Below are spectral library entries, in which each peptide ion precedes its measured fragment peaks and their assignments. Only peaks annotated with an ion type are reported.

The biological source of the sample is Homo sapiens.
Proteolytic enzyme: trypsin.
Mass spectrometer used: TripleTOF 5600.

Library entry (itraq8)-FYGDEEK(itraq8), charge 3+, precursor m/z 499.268
102.056 15 imm E
136.077 93 imm Y
145.061 5 int(GD-CO)
173.056 9 int(GD)
217.082 8 int(DE-CO)
226.163 2 y1++
231.096 2 int(EE-CO)
241.082 9 int(EE-H2O)
245.078 10 int(DE)
259.095 5 int(EE)
284.089 3 int(GDE-H2O)
302.099 3 int(GDE)
305.212 28 intact tag
336.120 14 int(YGD)
424.286 28 a1
451.317 79 y1
452.280 100 b1
465.164 2 int(YGDE)
562.349 15 y2-H2O
580.360 25 y2
587.349 11 a2
615.341 17 b2
672.363 19 b3
691.395 6 y3-H2O
709.404 5 y3
787.390 32 b4
824.418 2 y4
881.459 4 y5
888.436 2 a5
916.435 10 b5
Assignment confidence: secure, 99%

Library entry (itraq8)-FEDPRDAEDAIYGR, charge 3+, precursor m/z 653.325
112.089 6 imm R-NH3
136.076 19 imm Y
158.093 10 y1-NH3
175.120 15 y1
187.071 3 int(DA)
215.117 8 y2-NH3
232.143 3 y2
254.163 8 int(PR)
298.106 2 int(DAE-H2O)
305.211 9 intact tag
316.116 4 int(DAE)
369.187 8 int(DPR)
378.182 7 y3-NH3
395.201 7 y3
424.283 4 a1
440.224 4 int(PRDA)
452.282 13 b1
553.334 4 a2
569.266 3 int(PRDAE)
579.329 34 y5
581.321 10 b2
632.813 2 b8++
694.355 3 y6
696.348 89 b3
823.379 2 y7
894.431 10 y8
992.445 2 y9-NH3
1009.459 10 y9
1148.555 3 y10-NH3
1245.583 3 y11-NH3
1262.622 100 y11
Assignment confidence: secure, 99%

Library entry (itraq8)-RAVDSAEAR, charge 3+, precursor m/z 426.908
175.119 44 y1
246.156 100 y2
305.212 48 intact tag
373.731 28 b4++
461.319 23 b1
515.325 34 b2-NH3
517.282 19 b7++
533.271 34 y5
648.291 22 y6
746.439 11 b4
833.466 14 b5
Assignment confidence: secure, 98%